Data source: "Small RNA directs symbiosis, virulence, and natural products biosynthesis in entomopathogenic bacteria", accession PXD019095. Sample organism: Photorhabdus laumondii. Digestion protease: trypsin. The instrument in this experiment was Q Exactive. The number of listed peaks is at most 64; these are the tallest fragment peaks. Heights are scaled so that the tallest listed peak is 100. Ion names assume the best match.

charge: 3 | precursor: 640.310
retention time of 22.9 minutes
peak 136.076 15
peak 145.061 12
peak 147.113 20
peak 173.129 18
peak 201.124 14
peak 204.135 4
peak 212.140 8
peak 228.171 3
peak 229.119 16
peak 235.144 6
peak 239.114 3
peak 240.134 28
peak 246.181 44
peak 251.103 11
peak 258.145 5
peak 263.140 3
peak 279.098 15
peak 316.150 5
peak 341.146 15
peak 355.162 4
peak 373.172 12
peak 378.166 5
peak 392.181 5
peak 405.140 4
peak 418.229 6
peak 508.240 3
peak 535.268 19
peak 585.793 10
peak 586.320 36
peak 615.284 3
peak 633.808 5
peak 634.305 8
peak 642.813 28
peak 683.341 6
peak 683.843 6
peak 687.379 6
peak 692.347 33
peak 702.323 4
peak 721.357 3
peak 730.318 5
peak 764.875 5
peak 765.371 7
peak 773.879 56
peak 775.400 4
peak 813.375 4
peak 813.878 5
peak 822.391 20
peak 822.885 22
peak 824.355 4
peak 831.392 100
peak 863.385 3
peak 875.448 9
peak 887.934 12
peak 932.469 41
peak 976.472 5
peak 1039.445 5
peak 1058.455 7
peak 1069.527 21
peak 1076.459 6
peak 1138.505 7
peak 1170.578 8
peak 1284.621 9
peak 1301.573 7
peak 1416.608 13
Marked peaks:
y1 +K: 147.113
y2 +V: 246.181
y4 +GD: 418.229
y6 +PA: 586.320
y9 +TST: 875.448
y10 +G: 932.469
y11 +H: 1069.527
y11^2: 535.268
y12 +T: 1170.578
y12^2: 585.793
y13 +N: 1284.621
y13^2: 642.813
y14^2 +V: 692.347
y15^2 +Y: 773.879
y16^2 +D: 831.392
y17^2 +I: 887.934
b2 +GS: 145.061
b3 +I: 258.145
b4 +D: 373.172
y2-18: 228.171
y13-18^2: 633.808
y14-18^2: 683.341
y15-18^2: 764.875
y15-17^2: 765.371
y16-18^2: 822.391
y16-17^2: 822.885
b3-18: 240.134
b4-18: 355.162
precursor-18^3: 634.305
int(SI-28): 173.129
int(SI): 201.124
int(ID): 229.119
int(YV-28): 235.144
int(TH): 239.114
int(DY-28): 251.103
int(YV): 263.140
int(DY): 279.098
int(SID): 316.150
int(PAGD): 341.146
int(DYV): 378.166
int(IDY): 392.181
Y immonium: 136.076
y14-18^2 13C: 683.843
Sequence: GSIDYVNTHGTSTPAGDVK
P(correct): 99%
Elemental formula: C81H127N23O31
Calculated monoisotopic mass: 1917.9068 Da
Intensity explained: 87%
Bonds covered: 13 of 18
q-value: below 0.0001
From protein: 3-oxoacyl-[acyl-carrier-protein] synthase 1 (fabB, A0A6L9JP37)
Protein positions: 288-306
Residues the ladder does not order: G1-S2, T11-T13, P14-A15, G16-D17